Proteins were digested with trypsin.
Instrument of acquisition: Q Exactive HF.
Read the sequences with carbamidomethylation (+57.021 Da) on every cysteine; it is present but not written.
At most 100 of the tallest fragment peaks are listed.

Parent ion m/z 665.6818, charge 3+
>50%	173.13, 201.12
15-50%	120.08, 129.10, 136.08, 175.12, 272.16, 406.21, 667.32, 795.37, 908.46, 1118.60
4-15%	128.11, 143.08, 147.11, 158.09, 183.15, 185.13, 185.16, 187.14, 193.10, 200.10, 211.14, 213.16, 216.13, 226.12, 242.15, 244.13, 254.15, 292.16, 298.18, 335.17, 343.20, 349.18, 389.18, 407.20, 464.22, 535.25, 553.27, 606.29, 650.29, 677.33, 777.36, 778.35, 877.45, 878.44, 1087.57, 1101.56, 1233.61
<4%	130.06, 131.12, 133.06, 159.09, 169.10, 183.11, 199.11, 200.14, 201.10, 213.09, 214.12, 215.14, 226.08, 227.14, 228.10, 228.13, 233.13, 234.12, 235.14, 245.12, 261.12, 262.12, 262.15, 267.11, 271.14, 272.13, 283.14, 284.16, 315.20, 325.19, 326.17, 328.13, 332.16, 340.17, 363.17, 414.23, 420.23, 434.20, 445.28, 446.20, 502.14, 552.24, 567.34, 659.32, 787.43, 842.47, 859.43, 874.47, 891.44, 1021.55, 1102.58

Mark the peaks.
175.12 [y1] | 262.15 [y2] | 349.18 [y3] | 406.21 [y4] | 553.27 [y5] | 667.32 [y6] | 795.37 [y7] | 908.46 [y8] | 1021.55 [y9] | 1118.60 [y10] | 1233.61 [y11] | 201.12 [b2] | 272.16 [b3] | 343.20 [b4] | 414.23 [b5] | 877.45 [b9] | 1087.57 [b11] | 158.09 [y1-NH3] | 245.12 [y2-NH3] | 332.16 [y3-NH3] | 389.18 [y4-NH3] | 650.29 [y6-NH3] | 777.36 [y7-H2O] | 778.35 [y7-NH3] | 891.44 [y8-NH3] | 1101.56 [y10-NH3] | 183.11 [b2-H2O] | 254.15 [b3-H2O] | 325.19 [b4-H2O] | 859.43 [b9-H2O] | 173.13 [a2] | 315.20 [a4] | 143.08 [internal AA] | 183.15 [internal PL-CO] | 185.13 [internal LA] | 200.10 [internal AAG] | 211.14 [internal PL] | 213.09 [internal DP] | 214.12 [internal AAA] | 234.12 [internal NF-CO] | 242.15 [internal LQ] | 244.13 [internal KD] | 262.12 [internal NF] | 271.14 [internal AAAG] | 292.16 [internal YK] | 326.17 [internal DPL] | 363.17 [internal AAGY] | 420.23 [internal AGYK] | 464.22 [internal GYKD] | 120.08 [imm F] | 136.08 [imm Y]

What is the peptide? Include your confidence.
1. SLAAAGYKDPLLQNFGSSR (99%)

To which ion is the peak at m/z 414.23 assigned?
m/z 414.23 corresponds to b5, i.e. the first 5 residues (SLAAA), charge 1+.

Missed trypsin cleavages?
1; cleavage was missed after K8.